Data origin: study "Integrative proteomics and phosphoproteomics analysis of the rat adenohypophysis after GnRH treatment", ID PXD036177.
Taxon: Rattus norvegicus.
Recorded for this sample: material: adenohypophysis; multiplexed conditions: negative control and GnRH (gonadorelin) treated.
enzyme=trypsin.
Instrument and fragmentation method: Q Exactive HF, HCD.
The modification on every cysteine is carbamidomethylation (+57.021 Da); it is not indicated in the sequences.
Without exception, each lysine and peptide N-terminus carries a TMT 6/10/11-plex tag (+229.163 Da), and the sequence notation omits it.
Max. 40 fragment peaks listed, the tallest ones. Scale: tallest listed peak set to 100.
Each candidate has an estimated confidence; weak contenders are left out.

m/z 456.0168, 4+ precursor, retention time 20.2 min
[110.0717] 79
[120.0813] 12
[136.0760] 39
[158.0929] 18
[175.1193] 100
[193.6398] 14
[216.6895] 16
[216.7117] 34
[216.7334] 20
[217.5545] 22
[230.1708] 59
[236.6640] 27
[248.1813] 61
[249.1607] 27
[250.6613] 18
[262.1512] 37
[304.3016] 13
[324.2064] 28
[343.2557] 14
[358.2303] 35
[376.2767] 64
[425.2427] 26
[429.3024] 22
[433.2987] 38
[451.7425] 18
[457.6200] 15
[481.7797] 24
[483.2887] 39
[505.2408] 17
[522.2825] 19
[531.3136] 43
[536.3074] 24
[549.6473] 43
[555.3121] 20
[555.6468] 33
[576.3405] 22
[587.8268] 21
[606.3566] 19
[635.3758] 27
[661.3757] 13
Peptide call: RNPYVLSDKDR (confidence 0.99)
Mods: only the fixed ones; Molecular formula: C74[13C]8H135N21[15N]2O23; Backbone bonds with an ion: 6 of 10; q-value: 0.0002; Protein: Leucyl-cystinyl aminopeptidase (Lnpep, P97629); Location: 718-728; Species: Rattus norvegicus; Stretches of unproven order: P3-Y4, L6-D8, K9-D10
Labelled peaks:
mz,ion
136.0760,Imm-Y
158.0929,y1-NH3
175.1193,y1
193.6398,b1 2+
230.1708,whole tag
250.6613,b2 2+
324.2064,y3 2+
481.7797,y6 2+
483.2887,b2-NH3
531.3136,y7 2+
549.6473,b10 3+
587.8268,b8 2+
661.3757,y9 2+